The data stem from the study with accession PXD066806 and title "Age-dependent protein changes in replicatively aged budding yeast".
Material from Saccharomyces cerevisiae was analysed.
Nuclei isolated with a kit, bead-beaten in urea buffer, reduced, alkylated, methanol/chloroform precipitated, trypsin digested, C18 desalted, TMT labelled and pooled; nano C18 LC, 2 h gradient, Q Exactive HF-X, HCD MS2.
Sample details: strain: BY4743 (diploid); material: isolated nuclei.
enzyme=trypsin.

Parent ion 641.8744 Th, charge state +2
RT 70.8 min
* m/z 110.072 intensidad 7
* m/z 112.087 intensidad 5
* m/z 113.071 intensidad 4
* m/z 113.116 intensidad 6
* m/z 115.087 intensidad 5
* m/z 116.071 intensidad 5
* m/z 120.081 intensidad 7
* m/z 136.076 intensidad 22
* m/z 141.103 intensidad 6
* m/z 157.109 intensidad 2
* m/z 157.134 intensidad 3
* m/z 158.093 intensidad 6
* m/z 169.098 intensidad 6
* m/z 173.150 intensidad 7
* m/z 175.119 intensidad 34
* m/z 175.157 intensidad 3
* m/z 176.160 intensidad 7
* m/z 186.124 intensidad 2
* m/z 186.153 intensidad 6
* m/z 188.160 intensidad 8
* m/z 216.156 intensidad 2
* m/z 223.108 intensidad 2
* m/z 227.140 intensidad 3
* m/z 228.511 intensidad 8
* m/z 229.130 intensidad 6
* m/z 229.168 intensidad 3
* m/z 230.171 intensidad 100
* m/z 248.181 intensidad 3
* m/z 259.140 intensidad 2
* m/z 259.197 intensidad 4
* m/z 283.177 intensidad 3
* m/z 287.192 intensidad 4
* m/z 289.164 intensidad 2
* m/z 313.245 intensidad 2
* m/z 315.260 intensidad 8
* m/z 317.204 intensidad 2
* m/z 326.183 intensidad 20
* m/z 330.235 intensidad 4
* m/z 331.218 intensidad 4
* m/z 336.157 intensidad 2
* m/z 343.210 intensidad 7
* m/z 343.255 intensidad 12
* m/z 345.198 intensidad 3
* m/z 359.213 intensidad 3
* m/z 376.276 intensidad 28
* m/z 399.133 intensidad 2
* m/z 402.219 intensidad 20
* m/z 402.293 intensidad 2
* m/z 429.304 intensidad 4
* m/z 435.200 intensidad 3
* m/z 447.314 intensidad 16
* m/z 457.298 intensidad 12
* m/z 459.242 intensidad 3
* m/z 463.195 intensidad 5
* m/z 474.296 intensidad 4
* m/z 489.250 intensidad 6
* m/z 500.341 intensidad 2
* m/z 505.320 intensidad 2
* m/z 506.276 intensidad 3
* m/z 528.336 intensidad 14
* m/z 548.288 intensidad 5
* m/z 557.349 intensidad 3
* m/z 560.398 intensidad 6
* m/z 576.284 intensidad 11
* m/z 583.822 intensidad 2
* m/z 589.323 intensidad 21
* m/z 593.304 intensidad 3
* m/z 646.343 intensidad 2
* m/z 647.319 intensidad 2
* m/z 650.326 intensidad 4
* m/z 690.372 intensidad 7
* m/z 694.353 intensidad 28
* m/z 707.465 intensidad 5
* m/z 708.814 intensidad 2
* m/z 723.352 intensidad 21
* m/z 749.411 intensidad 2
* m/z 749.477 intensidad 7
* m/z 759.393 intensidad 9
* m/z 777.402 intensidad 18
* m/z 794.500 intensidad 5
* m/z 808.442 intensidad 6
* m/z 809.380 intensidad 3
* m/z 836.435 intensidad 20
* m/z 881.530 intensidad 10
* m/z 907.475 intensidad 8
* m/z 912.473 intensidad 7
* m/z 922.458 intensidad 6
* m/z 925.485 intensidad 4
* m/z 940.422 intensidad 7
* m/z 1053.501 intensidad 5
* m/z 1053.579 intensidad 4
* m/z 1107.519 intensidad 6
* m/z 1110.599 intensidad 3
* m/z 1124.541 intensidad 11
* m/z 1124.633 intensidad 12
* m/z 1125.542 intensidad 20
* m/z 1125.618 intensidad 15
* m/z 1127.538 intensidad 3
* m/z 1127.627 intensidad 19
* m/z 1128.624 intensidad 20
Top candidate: (tmt)-GDSSFIAK(tmt)
Assignment confidence: very high, 99%
Chemical formula: C52[13C]8H97N11[15N]2O17
Monoisotopic mass: 1281.7334 Da
Bond coverage: 7 of 7
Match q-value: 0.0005
Protein match: Cytochrome c oxidase subunit 5A, mitochondrial (COX5A, P00424)
Position in protein: 90-97
Organism: Saccharomyces cerevisiae
Precursor neutral mass: 1281.734 Da
Order not shown by the fragments: none
Labelled peaks: 230.17 (tag ion), 376.28 (y1+), 723.35 (b5+), 836.44 (b6+), 402.22 (b2+), 447.31 (y2+), 576.28 (b4+), 881.53 (y6+), 907.48 (b7+), 120.08 (imm(F)), 808.44 (a6+), 489.25 (b3+), 560.40 (y3+), 548.29 (a4+), 707.47 (y4+), 794.50 (y5+), 287.19 (b1+), 259.20 (a1+), 429.30 (y2-H2O+)